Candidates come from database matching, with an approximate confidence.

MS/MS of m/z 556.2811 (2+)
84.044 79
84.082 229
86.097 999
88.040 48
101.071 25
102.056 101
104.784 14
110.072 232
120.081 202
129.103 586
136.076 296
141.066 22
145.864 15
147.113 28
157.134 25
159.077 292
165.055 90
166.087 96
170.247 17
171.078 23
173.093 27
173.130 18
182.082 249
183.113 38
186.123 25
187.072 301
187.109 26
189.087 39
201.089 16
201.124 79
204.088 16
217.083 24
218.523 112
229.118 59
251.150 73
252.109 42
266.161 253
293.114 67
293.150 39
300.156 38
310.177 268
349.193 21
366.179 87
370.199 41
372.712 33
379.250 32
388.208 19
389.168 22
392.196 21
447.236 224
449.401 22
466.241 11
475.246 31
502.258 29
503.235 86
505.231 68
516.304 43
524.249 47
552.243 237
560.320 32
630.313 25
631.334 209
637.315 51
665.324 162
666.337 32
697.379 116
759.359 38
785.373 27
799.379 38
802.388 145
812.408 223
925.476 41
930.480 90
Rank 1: DAIDHIHKY - confident
Modifications: none; Monoisotopic mass: 1110.5458 Da; Precursor error: +1.7 ppm; Bond coverage: 7 of 8; Source protein: Delta-1-pyrroline-5-carboxylate synthase (ALDH18A1, P54886); Protein's organism: Homo sapiens
Fragment assignments:
y1: 182.082
y2: 310.177
y3: 447.236
y4: 560.320
y5: 697.379
y5++: 349.193
y6: 812.408
b2: 187.072
b3: 300.156
b5: 552.243
b6: 665.324
b7: 802.388
b8: 930.480
y2-NH3: 293.150
a1: 88.040
a2: 159.077
a5: 524.249
internal-ID-CO: 201.124
internal-ID: 229.118
internal-HI: 251.150
internal-HK: 266.161
internal-IDH: 366.179
internal-HIH: 388.208
internal-DHIH: 503.235
internal-HIHK: 516.304
imm K-NH3: 84.082
imm L/I: 86.097
imm H: 110.072
imm Y: 136.076

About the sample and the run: Organism(s): Homo sapiens. No protease was added before measurement. The experiment used orbitrap as its mass spectrometer.